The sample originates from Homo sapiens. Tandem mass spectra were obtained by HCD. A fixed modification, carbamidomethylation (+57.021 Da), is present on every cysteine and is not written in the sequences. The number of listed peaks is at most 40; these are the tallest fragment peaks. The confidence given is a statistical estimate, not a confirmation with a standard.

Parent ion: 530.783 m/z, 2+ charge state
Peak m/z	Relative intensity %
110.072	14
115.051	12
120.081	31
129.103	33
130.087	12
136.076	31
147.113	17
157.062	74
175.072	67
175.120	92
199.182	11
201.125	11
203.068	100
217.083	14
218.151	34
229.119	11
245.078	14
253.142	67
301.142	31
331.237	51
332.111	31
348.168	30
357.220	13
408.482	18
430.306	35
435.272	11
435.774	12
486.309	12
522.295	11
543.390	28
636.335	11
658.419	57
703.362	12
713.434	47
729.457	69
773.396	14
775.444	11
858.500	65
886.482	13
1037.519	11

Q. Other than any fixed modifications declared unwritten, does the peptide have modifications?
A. The answer is no.

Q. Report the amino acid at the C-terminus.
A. Lysine, K.

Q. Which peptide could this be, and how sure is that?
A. SDEADLVLAK 0.99

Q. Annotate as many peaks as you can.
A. {"y1-H2O": 129.103, "y1-NH3": 130.087, "y1": 147.113, "a2": 175.072, "y2-NH3": 201.125, "b2": 203.068, "internal-DE-CO": 217.083, "y2": 218.151, "internal-DL": 229.119, "internal-DE": 245.078, "y3": 331.237, "b3": 332.111, "y4": 430.306, "y5": 543.390, "y6": 658.419, "y7": 729.457, "y8": 858.500}

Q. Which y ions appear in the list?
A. y1, y2, y3, y4, y5, y6, y7 and y8.

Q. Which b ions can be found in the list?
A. b2 and b3.